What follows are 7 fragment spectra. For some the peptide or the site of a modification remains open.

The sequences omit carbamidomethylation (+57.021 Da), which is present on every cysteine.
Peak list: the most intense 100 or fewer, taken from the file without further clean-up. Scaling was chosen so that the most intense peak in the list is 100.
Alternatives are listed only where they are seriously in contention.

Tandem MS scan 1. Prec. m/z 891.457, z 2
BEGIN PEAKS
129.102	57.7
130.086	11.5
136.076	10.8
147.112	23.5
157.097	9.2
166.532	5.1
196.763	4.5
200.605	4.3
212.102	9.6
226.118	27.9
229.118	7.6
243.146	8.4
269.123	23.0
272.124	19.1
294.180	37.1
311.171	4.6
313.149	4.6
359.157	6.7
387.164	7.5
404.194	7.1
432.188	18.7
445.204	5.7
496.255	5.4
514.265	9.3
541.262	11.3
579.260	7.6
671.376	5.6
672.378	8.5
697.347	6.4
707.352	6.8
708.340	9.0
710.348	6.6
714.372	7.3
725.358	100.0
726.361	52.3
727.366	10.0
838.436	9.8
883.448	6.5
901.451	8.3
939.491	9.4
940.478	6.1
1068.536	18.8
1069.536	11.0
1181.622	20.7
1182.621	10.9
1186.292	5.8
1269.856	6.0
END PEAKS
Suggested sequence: [+43.0058]-LDSNKIETIPNGYFK
Reliability: very strong
Next best: -
PTMs: carbamylation on the N-terminus
Backbone bonds with an ion: 11 of 14
Observed mass: 1780.899 Da
Ions assigned:
y1: 147.112
y2: 294.180
y4: 514.265
y6: 725.358
y7: 838.436
y8: 939.491
y9: 1068.536
y10: 1181.622
b1: 157.097
b2: 272.124
b3: 359.157
b6: 714.372
y1-NH3: 130.086
y4-H2O: 496.255
y6-NH3: 708.340
b6-NH3: 697.347
a1: 129.102
internal PN: 212.102
internal NK: 243.146
internal PNG: 269.123
internal PNGY: 432.188
internal DSNK: 445.204
Y immonium: 136.076
y6 M+1: 726.361
y6 M+2: 727.366
y9 M+1: 1069.536
y10 M+1: 1182.621

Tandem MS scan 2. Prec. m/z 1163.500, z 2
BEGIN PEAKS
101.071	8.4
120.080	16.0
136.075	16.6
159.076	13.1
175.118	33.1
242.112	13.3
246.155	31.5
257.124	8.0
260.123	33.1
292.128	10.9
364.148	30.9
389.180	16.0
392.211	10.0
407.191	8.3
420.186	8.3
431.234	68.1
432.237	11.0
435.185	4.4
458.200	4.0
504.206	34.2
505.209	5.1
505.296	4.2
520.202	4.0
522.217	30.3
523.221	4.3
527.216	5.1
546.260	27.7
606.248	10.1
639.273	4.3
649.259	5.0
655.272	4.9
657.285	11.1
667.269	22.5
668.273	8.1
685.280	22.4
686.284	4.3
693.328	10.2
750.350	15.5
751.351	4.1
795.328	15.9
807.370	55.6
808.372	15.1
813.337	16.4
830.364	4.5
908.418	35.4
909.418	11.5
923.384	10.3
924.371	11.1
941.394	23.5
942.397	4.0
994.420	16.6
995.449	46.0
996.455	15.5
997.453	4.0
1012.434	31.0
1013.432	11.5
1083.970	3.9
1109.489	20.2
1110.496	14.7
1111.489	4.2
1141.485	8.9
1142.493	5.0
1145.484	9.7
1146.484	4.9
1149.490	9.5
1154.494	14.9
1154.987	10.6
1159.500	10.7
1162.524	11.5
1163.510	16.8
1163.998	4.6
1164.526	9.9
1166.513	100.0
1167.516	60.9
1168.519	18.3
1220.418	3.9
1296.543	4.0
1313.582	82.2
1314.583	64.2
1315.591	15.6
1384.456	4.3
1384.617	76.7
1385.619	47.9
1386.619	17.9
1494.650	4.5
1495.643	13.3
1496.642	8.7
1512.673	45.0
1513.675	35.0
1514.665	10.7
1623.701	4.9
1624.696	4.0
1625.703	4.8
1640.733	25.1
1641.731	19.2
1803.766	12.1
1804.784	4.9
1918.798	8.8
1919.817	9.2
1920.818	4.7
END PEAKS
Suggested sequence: SATFDYQQAFGNSTGGFDGQAR with an M+1 precursor
Reliability: strong
Next best: -
PTMs: none
Backbone bonds with an ion: 19 of 21
Observed mass: 2324.985 Da (M+1 peak)
Ions assigned:
y1: 175.118
y2: 246.155
y4: 431.234
y5: 546.260
y6: 693.328
y7: 750.350
y8: 807.370
y9: 908.418
y10: 995.449
y11: 1109.489
y12: 1166.513
y13: 1313.582
y14: 1384.617
y15: 1512.673
y16: 1640.733
y20^2: 1083.970
b2: 159.076
b3: 260.123
b4: 407.191
b5: 522.217
b6: 685.280
b7: 813.337
b8: 941.394
b9: 1012.434
b10: 1159.500
y12-NH3: 1149.490
y13-NH3: 1296.543
y15-NH3: 1495.643
y16-NH3: 1623.701
b3-H2O: 242.112
b4-H2O: 389.180
b5-H2O: 504.206
b6-H2O: 667.269
b7-H2O: 795.328
b8-H2O: 923.384
b8-NH3: 924.371
b9-H2O: 994.420
b10-H2O: 1141.485
a6: 657.285
precursor-NH3^2: 1154.494
internal QQ: 257.124
internal YQ: 292.128
internal TFD: 364.148
internal YQQ: 420.186
internal ATFD: 435.185
Q immonium: 101.071
F immonium: 120.080
Y immonium: 136.075
y4 M+1: 432.237
b5-H2O M+1: 505.209
b5 M+1: 523.221
b6-H2O M+1: 668.273
b6 M+1: 686.284
y7 M+1: 751.351
y8 M+1: 808.372
y9 M+1: 909.418
b8 M+1: 942.397
y10 M+1: 996.455
y10 M+2: 997.453
b9 M+1: 1013.432
y11 M+1: 1110.496
b10-H2O M+1: 1142.493
precursor-NH3^2 M+1: 1154.987
y12 M+1: 1167.516
y12 M+2: 1168.519
y13 M+1: 1314.583
y13 M+2: 1315.591
y14 M+1: 1385.619
y14 M+2: 1386.619
y15-NH3 M+1: 1496.642
y15 M+1: 1513.675
y16-NH3 M+1: 1624.696
y16-NH3 M+2: 1625.703
y16 M+1: 1641.731

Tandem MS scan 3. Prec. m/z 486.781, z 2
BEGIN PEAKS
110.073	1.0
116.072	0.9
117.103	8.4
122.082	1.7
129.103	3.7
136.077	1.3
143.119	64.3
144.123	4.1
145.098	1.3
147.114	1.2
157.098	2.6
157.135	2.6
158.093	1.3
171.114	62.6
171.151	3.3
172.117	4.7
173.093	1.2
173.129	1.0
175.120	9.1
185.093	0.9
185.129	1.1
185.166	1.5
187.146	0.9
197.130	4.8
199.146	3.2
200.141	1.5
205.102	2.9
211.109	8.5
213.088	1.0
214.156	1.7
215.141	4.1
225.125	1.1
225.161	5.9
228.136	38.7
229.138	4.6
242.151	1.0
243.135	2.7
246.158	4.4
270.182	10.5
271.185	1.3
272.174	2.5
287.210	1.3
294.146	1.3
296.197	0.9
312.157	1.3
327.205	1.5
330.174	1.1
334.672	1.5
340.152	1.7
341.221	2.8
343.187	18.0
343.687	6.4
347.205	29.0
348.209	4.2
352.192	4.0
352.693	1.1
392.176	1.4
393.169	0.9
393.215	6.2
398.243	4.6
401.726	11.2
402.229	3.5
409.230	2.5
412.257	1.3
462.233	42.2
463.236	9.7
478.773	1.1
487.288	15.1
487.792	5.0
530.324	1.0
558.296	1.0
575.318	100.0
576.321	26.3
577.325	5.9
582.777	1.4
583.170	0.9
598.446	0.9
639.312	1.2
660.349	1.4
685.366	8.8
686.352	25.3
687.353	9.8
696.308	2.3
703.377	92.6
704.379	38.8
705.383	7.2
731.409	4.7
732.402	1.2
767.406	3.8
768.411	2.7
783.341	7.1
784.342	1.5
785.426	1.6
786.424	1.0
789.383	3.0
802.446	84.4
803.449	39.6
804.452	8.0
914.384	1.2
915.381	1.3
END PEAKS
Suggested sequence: AVVQIDTAR
Reliability: very strong
Next best: -
PTMs: none
Backbone bonds with an ion: 7 of 8
Observed mass: 971.547 Da
Ions assigned:
y1: 175.120
y2: 246.158
y3: 347.205
y4: 462.233
y5: 575.318
y6: 703.377
y6^2: 352.192
y7: 802.446
y7^2: 401.726
b2: 171.114
b3: 270.182
b4: 398.243
y1-NH3: 158.093
y5-NH3: 558.296
y6-H2O: 685.366
y6-NH3: 686.352
y6-H2O^2: 343.187
y7-NH3: 785.426
y7-NH3^2: 393.215
a2: 143.119
internal TA-CO: 145.098
internal VV-CO: 171.151
internal TA: 173.093
internal VV: 199.146
internal VQ-CO: 200.141
internal QI-CO: 214.156
internal VQ: 228.136
internal QI: 242.151
internal VVQ: 327.205
internal VQI: 341.221
a2 M+1: 144.123
b2 M+1: 172.117
internal VQ M+1: 229.138
b3 M+1: 271.185
y6-H2O^2 M+1: 343.687
y3 M+1: 348.209
y6^2 M+1: 352.693
y7^2 M+1: 402.229
y4 M+1: 463.236
y5 M+1: 576.321
y5 M+2: 577.325
y6-NH3 M+1: 687.353
y6 M+1: 704.379
y6 M+2: 705.383
y7-NH3 M+1: 786.424
y7 M+1: 803.449
y7 M+2: 804.452

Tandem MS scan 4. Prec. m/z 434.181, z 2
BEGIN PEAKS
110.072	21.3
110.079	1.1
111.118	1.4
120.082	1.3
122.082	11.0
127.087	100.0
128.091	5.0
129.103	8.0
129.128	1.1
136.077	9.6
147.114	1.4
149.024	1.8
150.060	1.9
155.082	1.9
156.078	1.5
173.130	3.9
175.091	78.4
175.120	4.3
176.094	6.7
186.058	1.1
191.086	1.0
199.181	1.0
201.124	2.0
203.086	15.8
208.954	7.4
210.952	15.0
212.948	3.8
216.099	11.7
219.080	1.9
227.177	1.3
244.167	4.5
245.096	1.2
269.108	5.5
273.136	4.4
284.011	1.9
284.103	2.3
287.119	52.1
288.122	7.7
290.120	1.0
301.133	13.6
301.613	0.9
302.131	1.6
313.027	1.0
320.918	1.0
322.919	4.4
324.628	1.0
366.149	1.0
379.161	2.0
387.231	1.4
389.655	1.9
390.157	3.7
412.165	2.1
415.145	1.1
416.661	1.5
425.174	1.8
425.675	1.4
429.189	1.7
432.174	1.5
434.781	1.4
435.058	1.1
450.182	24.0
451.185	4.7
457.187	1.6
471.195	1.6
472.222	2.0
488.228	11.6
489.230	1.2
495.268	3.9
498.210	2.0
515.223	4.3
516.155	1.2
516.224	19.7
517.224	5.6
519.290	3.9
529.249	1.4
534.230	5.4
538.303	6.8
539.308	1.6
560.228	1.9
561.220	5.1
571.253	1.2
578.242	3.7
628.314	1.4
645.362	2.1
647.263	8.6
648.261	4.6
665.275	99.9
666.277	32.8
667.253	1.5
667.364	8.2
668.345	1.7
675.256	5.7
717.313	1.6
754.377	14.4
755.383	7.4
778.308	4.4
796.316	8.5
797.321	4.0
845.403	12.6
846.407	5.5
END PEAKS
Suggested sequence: AMSQYHM
Reliability: very strong
Next best: -
PTMs: none
Backbone bonds with an ion: 6 of 6
Observed mass: 866.347 Da
Ions assigned:
y1: 150.060
y2: 287.119
y3: 450.182
y4: 578.242
y5: 665.275
y6: 796.316
b2: 203.086
b3: 290.120
y2-H2O: 269.108
y3-H2O: 432.174
y4-H2O: 560.228
y4-NH3: 561.220
y5-H2O: 647.263
y5-NH3^2: 324.628
y6-H2O: 778.308
y6-H2O^2: 389.655
a2: 175.091
precursor-H2O^2: 425.174
internal MS-CO: 191.086
internal SQ: 216.099
internal MS: 219.080
internal YH-CO: 273.136
internal YH: 301.133
internal SQY: 379.161
internal QYH: 429.189
internal SQYH: 516.224
H immonium: 110.072
Y immonium: 136.077
a2 M+1: 176.094
y2 M+1: 288.122
precursor-H2O^2 M+1: 425.675
y3 M+1: 451.185
internal SQYH M+1: 517.224
y5-H2O M+1: 648.261
y5 M+1: 666.277
y6 M+1: 797.321

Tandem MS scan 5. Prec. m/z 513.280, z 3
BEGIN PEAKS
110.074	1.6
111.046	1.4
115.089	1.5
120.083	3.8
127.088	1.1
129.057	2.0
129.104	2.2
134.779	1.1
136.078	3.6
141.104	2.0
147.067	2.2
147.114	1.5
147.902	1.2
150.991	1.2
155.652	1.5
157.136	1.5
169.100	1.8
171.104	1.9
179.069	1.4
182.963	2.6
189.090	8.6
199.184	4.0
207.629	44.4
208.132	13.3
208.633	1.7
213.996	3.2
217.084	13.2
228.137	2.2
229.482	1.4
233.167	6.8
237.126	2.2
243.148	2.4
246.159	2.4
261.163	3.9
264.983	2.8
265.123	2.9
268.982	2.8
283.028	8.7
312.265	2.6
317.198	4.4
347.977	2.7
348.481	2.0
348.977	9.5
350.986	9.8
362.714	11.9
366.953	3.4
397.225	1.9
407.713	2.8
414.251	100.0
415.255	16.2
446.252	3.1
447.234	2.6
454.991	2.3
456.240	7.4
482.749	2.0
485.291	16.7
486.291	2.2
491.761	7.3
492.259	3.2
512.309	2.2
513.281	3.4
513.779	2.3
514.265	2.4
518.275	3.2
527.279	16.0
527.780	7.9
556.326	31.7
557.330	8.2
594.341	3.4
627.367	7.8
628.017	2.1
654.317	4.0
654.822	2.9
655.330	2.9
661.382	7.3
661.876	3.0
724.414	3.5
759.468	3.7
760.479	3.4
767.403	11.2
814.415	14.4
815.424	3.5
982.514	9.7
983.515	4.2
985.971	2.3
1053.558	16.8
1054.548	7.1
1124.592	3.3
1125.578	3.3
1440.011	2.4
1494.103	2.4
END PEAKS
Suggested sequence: SQ[+0.9840]LLHFSPAAAPAAR
Reliability: very strong
Next best: -
PTMs: deamidation on Q2
Backbone bonds with an ion: 8 of 14
Observed mass: 1536.818 Da
Ions assigned:
y2: 246.159
y3: 317.198
y4: 414.251
y4^2: 207.629
y5: 485.291
y5^2: 243.148
y6: 556.326
y7: 627.367
y8: 724.414
y8^2: 362.714
y13^2: 661.382
b2: 217.084
b7: 814.415
b7^2: 407.713
b8^2: 456.240
b9: 982.514
b9^2: 491.761
b10: 1053.558
b10^2: 527.279
b11: 1124.592
y4-NH3: 397.225
b8-H2O^2: 447.234
b9-H2O^2: 482.749
b10-H2O^2: 518.275
a2: 189.090
precursor^3: 513.281
internal PA-CO: 141.104
internal PA: 169.100
H immonium: 110.074
F immonium: 120.083
y4^2 M+1: 208.132
y4^2 M+2: 208.633
y4 M+1: 415.255
y5 M+1: 486.291
b9^2 M+1: 492.259
b10^2 M+1: 527.780
y6 M+1: 557.330
b7 M+1: 815.424
b9 M+1: 983.515

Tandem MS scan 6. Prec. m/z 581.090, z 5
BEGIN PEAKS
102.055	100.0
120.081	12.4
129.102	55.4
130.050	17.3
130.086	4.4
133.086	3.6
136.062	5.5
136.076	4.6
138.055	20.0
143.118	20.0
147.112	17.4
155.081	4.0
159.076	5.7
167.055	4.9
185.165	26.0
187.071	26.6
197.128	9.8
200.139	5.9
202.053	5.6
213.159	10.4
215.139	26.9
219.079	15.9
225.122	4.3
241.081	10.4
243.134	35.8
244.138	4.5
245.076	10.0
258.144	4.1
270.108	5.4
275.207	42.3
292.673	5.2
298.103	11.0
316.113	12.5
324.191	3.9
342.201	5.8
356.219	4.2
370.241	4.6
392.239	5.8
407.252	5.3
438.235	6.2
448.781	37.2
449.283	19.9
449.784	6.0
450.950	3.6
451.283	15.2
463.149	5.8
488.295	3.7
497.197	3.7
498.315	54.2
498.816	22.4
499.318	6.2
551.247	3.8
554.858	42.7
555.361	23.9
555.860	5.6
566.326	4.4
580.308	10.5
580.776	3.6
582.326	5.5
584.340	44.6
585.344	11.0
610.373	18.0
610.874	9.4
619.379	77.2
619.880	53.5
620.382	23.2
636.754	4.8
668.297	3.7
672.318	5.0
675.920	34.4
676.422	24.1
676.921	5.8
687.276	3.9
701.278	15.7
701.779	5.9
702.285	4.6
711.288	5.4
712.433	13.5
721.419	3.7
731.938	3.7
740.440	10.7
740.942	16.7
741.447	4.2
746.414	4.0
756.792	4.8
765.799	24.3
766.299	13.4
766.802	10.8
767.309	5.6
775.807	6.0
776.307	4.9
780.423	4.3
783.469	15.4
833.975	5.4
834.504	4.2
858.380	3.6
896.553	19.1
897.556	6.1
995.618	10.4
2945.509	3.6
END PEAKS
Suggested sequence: [+43.0058]-MDEM[+15.9949]NGKEIEGEEIEIVLAKPPDKK
Reliability: weak
Next best: [+43.0058]-M[+15.9949]DEMNGKEIEGEEIEIVLAKPPDKK, very weak
Localization is not certain.
Observed mass: 2900.414 Da
Ions assigned for the first candidate:
y1: 147.112
y2: 275.207
y5: 584.340
y5^2: 292.673
y6: 712.433
y7: 783.469
y7^2: 392.239
y8: 896.553
y8^2: 448.781
y9: 995.618
y9^2: 498.315
y10^2: 554.858
y10^3: 370.241
y11^2: 619.379
y12^2: 675.920
y12^3: 450.950
y13^2: 740.440
y1-H2O: 129.102
y1-NH3: 130.086
y5-H2O: 566.326
y11-H2O^2: 610.373
internal EGE-H2O: 298.103
internal EGE: 316.113
internal EIV-H2O: 324.191
internal EIV: 342.201
internal IEI: 356.219
internal KPPD: 438.235
E immonium: 102.055
y8^2 M+1: 449.283
y8^2 M+2: 449.784
y9^2 M+1: 498.816
y9^2 M+2: 499.318
y10^2 M+1: 555.361
y10^2 M+2: 555.860
y5 M+1: 585.344
y11-H2O^2 M+1: 610.874
y11^2 M+1: 619.880
y11^2 M+2: 620.382
y12^2 M+1: 676.422
y12^2 M+2: 676.921
y13^2 M+1: 740.942
y13^2 M+2: 741.447
y8 M+1: 897.556

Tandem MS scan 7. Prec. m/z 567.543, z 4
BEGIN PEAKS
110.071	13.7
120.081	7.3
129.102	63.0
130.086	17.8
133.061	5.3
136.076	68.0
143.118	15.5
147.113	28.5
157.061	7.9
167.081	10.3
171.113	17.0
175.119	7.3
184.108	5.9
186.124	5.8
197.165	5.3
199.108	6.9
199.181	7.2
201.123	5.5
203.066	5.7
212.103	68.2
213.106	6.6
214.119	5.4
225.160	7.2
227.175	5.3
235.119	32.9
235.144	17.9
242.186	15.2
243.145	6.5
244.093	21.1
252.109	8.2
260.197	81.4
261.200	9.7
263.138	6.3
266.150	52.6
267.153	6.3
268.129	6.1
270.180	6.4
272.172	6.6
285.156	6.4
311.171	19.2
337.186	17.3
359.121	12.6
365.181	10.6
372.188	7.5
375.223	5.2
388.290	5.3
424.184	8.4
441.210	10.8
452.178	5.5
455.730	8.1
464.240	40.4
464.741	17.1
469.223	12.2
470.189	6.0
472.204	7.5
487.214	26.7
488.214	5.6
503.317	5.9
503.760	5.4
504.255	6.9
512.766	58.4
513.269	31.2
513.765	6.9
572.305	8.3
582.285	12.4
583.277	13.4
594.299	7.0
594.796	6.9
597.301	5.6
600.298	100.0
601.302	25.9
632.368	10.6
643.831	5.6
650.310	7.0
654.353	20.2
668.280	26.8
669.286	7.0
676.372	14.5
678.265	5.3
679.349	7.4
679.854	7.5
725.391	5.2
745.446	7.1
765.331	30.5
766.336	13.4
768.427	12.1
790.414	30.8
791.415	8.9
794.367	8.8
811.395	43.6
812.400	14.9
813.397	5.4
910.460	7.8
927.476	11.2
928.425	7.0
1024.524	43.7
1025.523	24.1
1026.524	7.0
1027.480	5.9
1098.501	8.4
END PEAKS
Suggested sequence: KNEDIPNVAVYPHNGMIDLK
Reliability: very strong
Next best: -
PTMs: none
Backbone bonds with an ion: 15 of 19
Observed mass: 2266.143 Da
Ions assigned:
y1: 147.113
y2: 260.197
y3: 375.223
y6: 676.372
y7: 790.414
y8: 927.476
y8^2: 464.240
y9: 1024.524
y9^2: 512.766
y10^2: 594.299
y11^2: 643.831
y12^2: 679.349
b2: 243.145
b3: 372.188
b4: 487.214
b5: 600.298
b7: 811.395
b8: 910.460
b8^2: 455.730
y1-H2O: 129.102
y1-NH3: 130.086
y2-H2O: 242.186
y9-H2O^2: 503.760
y9-NH3^2: 504.255
b4-NH3: 470.189
b5-H2O: 582.285
b5-NH3: 583.277
b7-NH3: 794.367
a5: 572.305
internal VA-CO: 143.118
internal VA: 171.113
internal PN-CO: 184.108
internal NV-CO: 186.124
internal PN: 212.103
internal NV: 214.119
internal PH: 235.119
internal VY-CO: 235.144
internal NE: 244.093
internal HN: 252.109
internal VY: 263.138
internal VAV: 270.180
internal NVA: 285.156
internal PNV: 311.171
internal NED: 359.121
internal NEDI: 472.204
internal PHNGMI: 650.310
H immonium: 110.071
Y immonium: 136.076
internal PN M+1: 213.106
y2 M+1: 261.200
y8^2 M+1: 464.741
b4 M+1: 488.214
y9^2 M+1: 513.269
y10^2 M+1: 594.796
b5 M+1: 601.302
y12^2 M+1: 679.854
y7 M+1: 791.415
b7 M+1: 812.400
b7 M+2: 813.397
y9 M+1: 1025.523
y9 M+2: 1026.524

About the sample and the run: The sample material stems from Homo sapiens. Fragmentation type: HCD.